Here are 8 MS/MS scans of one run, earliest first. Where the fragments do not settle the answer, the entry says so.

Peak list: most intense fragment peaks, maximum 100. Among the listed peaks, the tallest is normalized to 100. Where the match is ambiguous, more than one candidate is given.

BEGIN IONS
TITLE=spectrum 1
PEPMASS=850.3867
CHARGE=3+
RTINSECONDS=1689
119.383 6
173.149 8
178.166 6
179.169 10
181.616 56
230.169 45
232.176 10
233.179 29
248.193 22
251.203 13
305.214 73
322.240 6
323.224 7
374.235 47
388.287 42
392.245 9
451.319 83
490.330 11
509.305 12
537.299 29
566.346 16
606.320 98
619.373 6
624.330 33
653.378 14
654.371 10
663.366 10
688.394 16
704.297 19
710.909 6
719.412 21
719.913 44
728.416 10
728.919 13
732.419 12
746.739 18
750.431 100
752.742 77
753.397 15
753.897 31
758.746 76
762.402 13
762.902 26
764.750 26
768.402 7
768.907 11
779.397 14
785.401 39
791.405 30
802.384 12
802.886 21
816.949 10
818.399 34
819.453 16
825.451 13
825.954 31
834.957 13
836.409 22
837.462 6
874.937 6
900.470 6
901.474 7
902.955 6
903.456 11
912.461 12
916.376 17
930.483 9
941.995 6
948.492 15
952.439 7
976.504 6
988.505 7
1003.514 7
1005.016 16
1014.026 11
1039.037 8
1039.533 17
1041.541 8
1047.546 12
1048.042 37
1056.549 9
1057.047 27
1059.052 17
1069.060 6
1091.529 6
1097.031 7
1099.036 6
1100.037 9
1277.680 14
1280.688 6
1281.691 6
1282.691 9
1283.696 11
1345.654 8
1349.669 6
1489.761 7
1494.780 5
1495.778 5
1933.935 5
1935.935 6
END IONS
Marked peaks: y1 +K(tmtpro) at 451.319, y2 +D at 566.346, y3 +S at 653.378, y4 +P at 750.431, y8²⁺ at 768.402, y4-H2O at 732.419, y5-H3PO4 at 819.453, y6-H3PO4 at 948.492, y8-H3PO4²⁺ at 719.412, y10-H3PO4²⁺ at 825.451, b2-H3PO4 at 537.299, b3-H3PO4 at 704.297, b5-H3PO4 at 916.376, intact tag at 305.214, y8²⁺ 13C at 768.907
Hits:
* (tmtpro)-S(ph)YS(ph)PDGK(tmtpro)ES(ph)PSDK(tmtpro)	highly likely, 90%
* (tmtpro)-SY(ph)S(ph)PDGK(tmtpro)ES(ph)PSDK(tmtpro)	less likely, 10%
The peaks do not settle the modification site.
Calculated monoisotopic mass: 2548.1358 Da
Mass error: +1.0 ppm
Precursor neutral mass: 2548.138 Da

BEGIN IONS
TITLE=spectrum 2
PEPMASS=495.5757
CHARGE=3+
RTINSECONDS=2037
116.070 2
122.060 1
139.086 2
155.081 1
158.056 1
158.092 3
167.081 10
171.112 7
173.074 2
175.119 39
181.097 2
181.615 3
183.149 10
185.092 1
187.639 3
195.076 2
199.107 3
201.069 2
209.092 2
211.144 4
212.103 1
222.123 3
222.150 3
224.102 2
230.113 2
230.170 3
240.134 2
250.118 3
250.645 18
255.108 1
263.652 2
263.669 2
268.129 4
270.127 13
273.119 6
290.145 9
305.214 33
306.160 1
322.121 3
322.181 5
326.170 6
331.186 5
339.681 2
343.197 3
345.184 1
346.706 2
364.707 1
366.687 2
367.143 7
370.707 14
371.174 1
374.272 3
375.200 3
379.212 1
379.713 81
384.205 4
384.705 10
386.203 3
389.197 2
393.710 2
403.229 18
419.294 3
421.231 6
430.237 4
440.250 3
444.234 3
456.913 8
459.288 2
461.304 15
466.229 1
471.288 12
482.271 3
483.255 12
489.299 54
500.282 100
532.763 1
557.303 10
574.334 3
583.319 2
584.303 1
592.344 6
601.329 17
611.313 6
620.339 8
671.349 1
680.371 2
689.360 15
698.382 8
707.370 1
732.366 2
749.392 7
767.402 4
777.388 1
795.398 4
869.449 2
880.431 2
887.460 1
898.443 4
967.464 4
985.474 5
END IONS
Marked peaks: y1 +R at 175.119, y2 +D at 290.145, y3 +L at 403.229, y4 +P at 500.282, y4²⁺ at 250.645, y5 +T at 601.329, y6 +P at 698.382, b2 +(tmtpro)-PS at 489.299, b3 +M at 620.339, y1-NH3 at 158.092, y2-NH3 at 273.119, y3-NH3 at 386.203, y4-H2O at 482.271, y4-NH3 at 483.255, y5-H2O at 583.319, y5-NH3 at 584.303, y6-H2O at 680.371, y7-H3PO4 at 767.402, y7-H3PO4²⁺ at 384.205, y8-H3PO4 at 898.443, y9-H3PO4 at 985.474, b2-H2O at 471.288, b4-H3PO4 at 689.360, b6-H3PO4 at 887.460, a1 at 374.272, a2 at 461.304, a3 at 592.344, internal-PT-CO at 171.112, internal-PT-H2O at 181.097, internal-PL-CO at 183.149, internal-PT at 199.107, internal-PL at 211.144, internal-PLD at 326.170, intact tag at 305.214
Hits:
* (tmtpro)-PSMS(ph)PTPLDR	almost certain, 99%
Calculated monoisotopic mass: 1483.7067 Da
Mass error: -0.9 ppm
Precursor neutral mass: 1483.705 Da

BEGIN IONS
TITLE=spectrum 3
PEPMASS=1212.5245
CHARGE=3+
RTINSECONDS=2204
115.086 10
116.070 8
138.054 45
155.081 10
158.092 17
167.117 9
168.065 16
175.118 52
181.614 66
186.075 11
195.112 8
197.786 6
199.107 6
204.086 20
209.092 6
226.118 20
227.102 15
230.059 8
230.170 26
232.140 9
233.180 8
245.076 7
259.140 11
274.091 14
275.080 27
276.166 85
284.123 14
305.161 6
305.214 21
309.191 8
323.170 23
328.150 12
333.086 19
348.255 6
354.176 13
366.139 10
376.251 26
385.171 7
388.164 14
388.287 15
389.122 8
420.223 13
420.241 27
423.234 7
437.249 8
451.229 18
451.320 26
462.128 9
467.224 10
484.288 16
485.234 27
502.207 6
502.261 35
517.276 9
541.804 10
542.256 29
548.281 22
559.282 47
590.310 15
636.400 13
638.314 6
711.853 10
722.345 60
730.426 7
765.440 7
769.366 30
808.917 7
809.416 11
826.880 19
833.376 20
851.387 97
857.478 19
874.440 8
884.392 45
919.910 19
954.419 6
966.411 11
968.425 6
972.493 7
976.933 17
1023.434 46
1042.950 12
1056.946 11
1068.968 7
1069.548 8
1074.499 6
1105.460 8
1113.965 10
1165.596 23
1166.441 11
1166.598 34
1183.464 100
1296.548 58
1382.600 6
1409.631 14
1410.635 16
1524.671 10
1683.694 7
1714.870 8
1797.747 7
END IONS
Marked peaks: y1 +R at 175.118, y2 +T at 276.166, y4 +PE at 502.261, y5 +G at 559.282, y6 +Y at 722.345, y7 +E at 851.387, y8 +D at 966.411, y9 +G at 1023.434, y10 +C(cam) at 1183.464, y11 +I at 1296.548, y12 +L at 1409.631, y14 +C(cam)N at 1683.694, y15 +N at 1797.747, b1 +(tmtpro)-D at 420.241, b3²⁺ +K(tmtpro)D at 484.288, b4²⁺ +D at 541.804, b5²⁺ +D(-h2o) at 590.310, b8²⁺ +GGE at 711.853, b9²⁺ +D at 769.366, b10²⁺ +D at 826.880, b11²⁺ +D at 884.392, b12²⁺ +A at 919.910, b13²⁺ +N at 976.933, b14²⁺ +C(cam) at 1056.946, b15²⁺ +N at 1113.965, y1-NH3 at 158.092, y2-NH3 at 259.140, y4-NH3 at 485.234, y5-NH3 at 542.256, y7-H2O at 833.376, y10-NH3 at 1166.441, b13-NH3²⁺ at 968.425, b15-NH3²⁺ at 1105.460, internal-GP at 155.081, internal-PE-CO at 199.107, internal-PE-H2O at 209.092, internal-PE at 227.102, internal-ED at 245.076, internal-NC(cam) at 275.080, internal-GPE at 284.123, internal-PET at 328.150, internal-C(cam)GD at 333.086, internal-GPET at 385.171, internal-C(cam)NL at 388.164, internal-NC(cam)N at 389.122, internal-C(cam)GDE at 462.128, internal-NC(cam)NL at 502.207, intact tag at 305.214, y12 13C at 1410.635
Hits:
* (tmtpro)-DK(tmtpro)DDD(-h2o)GGEDDDANC(cam)NLIC(cam)GDEYGPETR	more likely than not, 65%
* (tmtpro)-DK(tmtpro)DD(-h2o)DGGEDDDANC(cam)NLIC(cam)GDEYGPETR	less likely, 15%
* (tmtpro)-DK(tmtpro)DDDGGE(-h2o)DDDANC(cam)NLIC(cam)GDEYGPETR	less likely, 5%
The peaks do not settle the modification site.
Precursor neutral mass: 3634.552 Da

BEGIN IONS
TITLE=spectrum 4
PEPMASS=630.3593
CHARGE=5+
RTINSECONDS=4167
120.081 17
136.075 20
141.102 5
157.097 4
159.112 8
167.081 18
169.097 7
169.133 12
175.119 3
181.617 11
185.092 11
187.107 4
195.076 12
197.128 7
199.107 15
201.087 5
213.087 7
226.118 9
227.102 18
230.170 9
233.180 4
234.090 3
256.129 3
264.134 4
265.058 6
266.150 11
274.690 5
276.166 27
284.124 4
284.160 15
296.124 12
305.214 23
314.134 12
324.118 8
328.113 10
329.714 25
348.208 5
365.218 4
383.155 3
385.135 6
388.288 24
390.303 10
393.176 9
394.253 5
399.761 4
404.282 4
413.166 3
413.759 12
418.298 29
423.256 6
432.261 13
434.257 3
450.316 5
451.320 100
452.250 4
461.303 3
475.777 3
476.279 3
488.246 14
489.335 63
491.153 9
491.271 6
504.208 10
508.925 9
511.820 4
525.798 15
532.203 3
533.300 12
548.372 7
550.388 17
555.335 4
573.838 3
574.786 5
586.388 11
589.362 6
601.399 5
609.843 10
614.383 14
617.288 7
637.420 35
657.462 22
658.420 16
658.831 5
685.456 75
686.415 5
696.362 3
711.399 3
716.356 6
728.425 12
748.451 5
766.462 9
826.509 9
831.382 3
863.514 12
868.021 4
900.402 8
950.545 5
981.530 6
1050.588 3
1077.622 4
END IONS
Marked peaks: y1 +K(tmtpro) at 451.320, y2 +V at 550.388, y3 +S at 637.420, y4 +E at 766.462, y5 +P at 863.514, y5²⁺ at 432.261, y6 +S at 950.545, y6²⁺ at 475.777, y8²⁺ +PV at 573.838, b1 +(tmtpro)-L at 418.298, b2 +A at 489.335, b3 +P at 586.388, b4 +V at 685.456, y4-H2O at 748.451, y5-H2O²⁺ at 423.256, b8-H3PO4 at 1077.622, b11-H3PO4²⁺ at 868.021, a1 at 390.303, a4 at 657.462, internal-PAP at 266.150, internal-PVS at 284.160, internal-SPE-H2O at 296.124, internal-SPE at 314.134, internal-APVP at 365.218, internal-PAPVS at 452.250, internal-PS(ph)PE at 491.153, internal-K(tmtpro)PA at 601.399, internal-PQK(tmtpro) at 658.420, internal-PQK(tmtpro)PA at 826.509, intact tag at 305.214, y6²⁺ 13C at 476.279
Hits:
* (tmtpro)-LAPVPS(ph)PEPQK(tmtpro)PAPVSPESVK(tmtpro) as its M+1 isotope	almost certain, 99%
Calculated monoisotopic mass: 3145.7610 Da
Precursor neutral mass: 3146.760 Da (M+1 peak)

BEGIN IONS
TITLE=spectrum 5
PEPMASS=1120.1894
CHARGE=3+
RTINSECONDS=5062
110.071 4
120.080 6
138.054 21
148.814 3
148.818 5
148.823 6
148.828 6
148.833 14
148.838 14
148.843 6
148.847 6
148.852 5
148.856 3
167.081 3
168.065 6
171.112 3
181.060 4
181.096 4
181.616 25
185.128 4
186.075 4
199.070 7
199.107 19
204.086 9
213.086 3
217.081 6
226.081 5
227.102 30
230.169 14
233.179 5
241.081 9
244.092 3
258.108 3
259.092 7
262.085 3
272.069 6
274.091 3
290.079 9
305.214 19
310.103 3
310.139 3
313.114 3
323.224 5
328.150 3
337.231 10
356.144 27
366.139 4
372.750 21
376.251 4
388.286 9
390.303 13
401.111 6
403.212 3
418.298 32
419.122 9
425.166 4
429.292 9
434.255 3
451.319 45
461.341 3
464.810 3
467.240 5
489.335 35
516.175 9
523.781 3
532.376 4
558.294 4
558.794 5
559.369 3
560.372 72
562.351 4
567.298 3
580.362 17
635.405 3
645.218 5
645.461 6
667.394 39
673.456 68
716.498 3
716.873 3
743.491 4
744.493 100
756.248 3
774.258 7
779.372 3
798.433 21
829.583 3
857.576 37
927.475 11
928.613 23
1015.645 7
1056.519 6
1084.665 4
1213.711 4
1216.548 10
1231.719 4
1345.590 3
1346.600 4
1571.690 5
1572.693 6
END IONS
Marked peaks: y1 +K(tmtpro) at 451.319, y2 +E at 580.362, y3 +S at 667.394, y4 +M at 798.433, y5 +E at 927.475, y6 +E at 1056.519, y7 +C(cam) at 1216.548, y8 +E at 1345.590, y10 +PE at 1571.690, b1 +(tmtpro)-L at 418.298, b2 +A at 489.335, b3 +A at 560.372, b4 +L at 673.456, b5 +A at 744.493, b6 +L at 857.576, b7 +A at 928.613, b8 +S at 1015.645, b10 +SE at 1231.719, y2-H2O at 562.351, b9-H2O at 1084.665, b10-H2O at 1213.711, a1 at 390.303, a2 at 461.341, a3 at 532.376, a4 at 645.461, a5 at 716.498, a6 at 829.583, internal-AL at 185.128, internal-SE-H2O at 199.070, internal-PE-CO at 199.107, internal-SE at 217.081, internal-EN-H2O at 226.081, internal-PE at 227.102, internal-EE-H2O at 241.081, internal-EN at 244.092, internal-EE at 259.092, internal-EC(cam)-CO at 262.085, internal-EC(cam)-H2O at 272.069, internal-EC(cam) at 290.079, internal-PEE at 356.144, internal-EEC(cam)-H2O at 401.111, internal-EEC(cam) at 419.122, internal-PEEC(cam) at 516.175, internal-PEEC(cam)E at 645.218, internal-PEEC(cam)EE at 774.258, intact tag at 305.214, y8 13C at 1346.600, y10 13C at 1572.693
Hits:
* (tmtpro)-LAALALASSENSSST(ph)PEEC(cam)EEMSEK(tmtpro)	about even, 40%
* (tmtpro)-LAALALASSENS(ph)SSTPEEC(cam)EEMSEK(tmtpro)	less likely, 25%
* (tmtpro)-LAALALASSENSS(ph)STPEEC(cam)EEMSEK(tmtpro)	less likely, 15%
* (tmtpro)-LAALALASSENSSS(ph)TPEEC(cam)EEMSEK(tmtpro)	less likely, 15%
The peaks do not settle the modification site.
Precursor neutral mass: 3357.546 Da

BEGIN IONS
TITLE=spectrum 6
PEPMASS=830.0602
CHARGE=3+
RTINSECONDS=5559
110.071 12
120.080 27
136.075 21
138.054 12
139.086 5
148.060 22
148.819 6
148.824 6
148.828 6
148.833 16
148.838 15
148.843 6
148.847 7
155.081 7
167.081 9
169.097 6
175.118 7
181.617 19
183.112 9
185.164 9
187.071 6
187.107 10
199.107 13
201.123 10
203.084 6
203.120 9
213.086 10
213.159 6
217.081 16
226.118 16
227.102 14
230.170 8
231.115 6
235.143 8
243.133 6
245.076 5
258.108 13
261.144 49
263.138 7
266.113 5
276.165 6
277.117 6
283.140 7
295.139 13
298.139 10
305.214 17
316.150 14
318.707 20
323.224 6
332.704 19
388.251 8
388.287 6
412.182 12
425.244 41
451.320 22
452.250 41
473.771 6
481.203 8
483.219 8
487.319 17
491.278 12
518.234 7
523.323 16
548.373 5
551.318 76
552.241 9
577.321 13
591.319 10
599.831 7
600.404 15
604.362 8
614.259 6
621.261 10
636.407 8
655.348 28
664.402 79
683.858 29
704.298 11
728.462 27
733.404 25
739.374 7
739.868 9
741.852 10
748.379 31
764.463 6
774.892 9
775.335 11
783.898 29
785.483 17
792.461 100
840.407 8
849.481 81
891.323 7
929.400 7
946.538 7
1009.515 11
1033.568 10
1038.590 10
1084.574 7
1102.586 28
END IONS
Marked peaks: y1 +E at 148.060, y2 +L at 261.144, b1 +(tmtpro)-M(ox) at 452.250, b2 +V at 551.318, b3 +I at 664.402, b4 +Q at 792.461, b5 +G at 849.481, b6 +P at 946.538, b7 +S at 1033.568, y2-H2O at 243.133, b2-CH4SO at 487.319, b3-CH4SO at 600.404, b4-CH4SO at 728.462, b5-CH4SO at 785.483, b8-H3PO4 at 1102.586, a2 at 523.323, a3 at 636.407, a4 at 764.463, internal-GEA at 258.108, internal-QGP at 283.140, internal-VTD-H2O at 298.139, internal-VTD at 316.150, internal-PQGE at 412.182, internal-PQGEA at 483.219, internal-PQGEAM at 614.259, intact tag at 305.214
Hits:
* (tmtpro)-M(ox)VIQGPSS(ph)PQGEAMVTDVLE	highly likely, 95%
Calculated monoisotopic mass: 2487.1599 Da
Mass error: -0.4 ppm
Precursor neutral mass: 2487.159 Da

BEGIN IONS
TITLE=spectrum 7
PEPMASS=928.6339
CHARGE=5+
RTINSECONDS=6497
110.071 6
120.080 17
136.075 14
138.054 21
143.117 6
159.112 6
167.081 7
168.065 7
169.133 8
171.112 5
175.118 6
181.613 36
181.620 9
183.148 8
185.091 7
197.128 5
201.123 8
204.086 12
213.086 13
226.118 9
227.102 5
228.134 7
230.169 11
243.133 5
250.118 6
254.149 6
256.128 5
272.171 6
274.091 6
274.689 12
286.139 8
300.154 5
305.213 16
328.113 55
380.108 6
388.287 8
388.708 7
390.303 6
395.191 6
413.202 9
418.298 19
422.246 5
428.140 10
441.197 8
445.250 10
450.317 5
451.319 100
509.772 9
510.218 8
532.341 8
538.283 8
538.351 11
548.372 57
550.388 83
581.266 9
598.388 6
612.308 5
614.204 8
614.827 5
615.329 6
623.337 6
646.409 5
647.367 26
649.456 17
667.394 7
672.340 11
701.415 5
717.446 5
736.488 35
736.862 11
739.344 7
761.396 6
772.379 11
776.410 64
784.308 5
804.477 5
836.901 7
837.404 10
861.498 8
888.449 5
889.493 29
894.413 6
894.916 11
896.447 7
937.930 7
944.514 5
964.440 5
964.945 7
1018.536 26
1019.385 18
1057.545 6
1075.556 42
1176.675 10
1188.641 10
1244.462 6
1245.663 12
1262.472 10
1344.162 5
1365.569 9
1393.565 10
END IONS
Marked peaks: y1 +K(tmtpro) at 451.319, y2 +V at 550.388, y3 +V at 649.456, y4 +S at 736.488, y8 at 1176.675, b1 +(tmtpro)-I at 418.298, b2 +N at 532.341, b3 +D at 647.367, b4 +E at 776.410, b5 +L at 889.493, b6 +E at 1018.536, b7 +G at 1075.556, b8 +L at 1188.641, b9 +G at 1245.663, b7-H2O at 1057.545, a1 at 390.303, a5 at 861.498, internal-GLG at 228.134, internal-GLD at 286.139, internal-LEG at 300.154, internal-PDD at 328.113, internal-SLPD at 413.202, internal-LPDD at 441.197, internal-PPRDD at 581.266, immonium Y at 136.075, intact tag at 305.213
Hits:
* (tmtpro)-INDELEGLGLDAGSEGDPPRDDC(cam)YDS(ph)SSLPDDISVVK(tmtpro) as its M+1 isotope	less likely, 20%
* (tmtpro)-INDELEGLGLDAGS(ph)EGDPPRDDC(cam)YDSSSLPDDISVVK(tmtpro) as its M+1 isotope	less likely, 20%
* (tmtpro)-INDELEGLGLDAGSEGDPPRDDC(cam)YDSS(ph)SLPDDISVVK(tmtpro) as its M+1 isotope	less likely, 20%
* (tmtpro)-INDELEGLGLDAGSEGDPPRDDC(cam)YDSSS(ph)LPDDISVVK(tmtpro) as its M+1 isotope	less likely, 15%
The peaks do not settle the modification site.
Precursor neutral mass: 4638.133 Da (M+1 peak)

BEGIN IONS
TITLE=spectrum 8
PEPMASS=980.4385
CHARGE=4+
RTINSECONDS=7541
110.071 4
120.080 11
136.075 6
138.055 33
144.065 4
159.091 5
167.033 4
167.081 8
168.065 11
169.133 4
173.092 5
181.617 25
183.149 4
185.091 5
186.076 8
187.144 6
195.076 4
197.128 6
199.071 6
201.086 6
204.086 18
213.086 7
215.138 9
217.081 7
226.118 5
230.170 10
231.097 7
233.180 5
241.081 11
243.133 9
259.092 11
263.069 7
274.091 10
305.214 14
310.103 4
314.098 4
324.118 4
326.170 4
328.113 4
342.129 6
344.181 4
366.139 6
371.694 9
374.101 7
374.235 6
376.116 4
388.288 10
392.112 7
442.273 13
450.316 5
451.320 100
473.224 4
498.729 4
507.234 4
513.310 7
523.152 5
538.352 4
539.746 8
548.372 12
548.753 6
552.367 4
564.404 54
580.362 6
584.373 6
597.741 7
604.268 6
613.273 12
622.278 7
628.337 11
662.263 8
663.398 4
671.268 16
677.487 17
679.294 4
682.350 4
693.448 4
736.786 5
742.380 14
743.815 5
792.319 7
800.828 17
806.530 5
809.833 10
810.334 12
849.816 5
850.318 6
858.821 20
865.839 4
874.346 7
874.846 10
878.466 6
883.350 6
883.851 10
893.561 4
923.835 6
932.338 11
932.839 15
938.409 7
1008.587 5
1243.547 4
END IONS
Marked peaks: y1 +K(tmtpro) at 451.320, y2 +L at 564.404, y3 +L at 677.487, y4 +E at 806.530, y5 +S at 893.561, y6 +D at 1008.587, b1 +(tmtpro)-H at 442.273, b2 +A at 513.310, b3 +D at 628.337, b4 +N at 742.380, b4²⁺ at 371.694, b9²⁺ at 671.268, b10²⁺ +M at 736.786, b12²⁺ +ED at 858.821, b13²⁺ +M(ox) at 932.338, b7-H3PO4²⁺ at 507.234, b8-H2O²⁺ at 597.741, b9-H3PO4 at 1243.547, b9-H3PO4²⁺ at 622.278, b9-H2O²⁺ at 662.263, b12-H3PO4²⁺ at 809.833, b12-H2O²⁺ at 849.816, b13-H3PO4²⁺ at 883.350, internal-ETL-H2O at 326.170, internal-ETL at 344.181, internal-EDM(ox)-H2O at 374.101, internal-MED at 376.116, internal-EDM(ox) at 392.112, internal-EETL at 473.224, internal-MEDM(ox) at 523.152, immonium H at 110.071, intact tag at 305.214, b12-H3PO4²⁺ 13C at 810.334, b12-H2O²⁺ 13C at 850.318, b13-H3PO4²⁺ 13C at 883.851, b13²⁺ 13C at 932.839
Hits:
* (tmtpro)-HADNSS(ph)DTEMEDM(ox)IAEETLEEMDSELLK(tmtpro) as its M+2 isotope	about even, 50%
* (tmtpro)-HADNS(ph)SDTEMEDM(ox)IAEETLEEMDSELLK(tmtpro) as its M+2 isotope	about even, 40%
The peaks do not settle the modification site.
Precursor neutral mass: 3917.725 Da (M+2 peak)

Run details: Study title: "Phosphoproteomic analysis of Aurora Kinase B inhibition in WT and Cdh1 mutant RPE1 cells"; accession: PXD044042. Sample species: Homo sapiens. The digest was prepared with trypsin. Instrument and fragmentation method: Orbitrap Eclipse, HCD.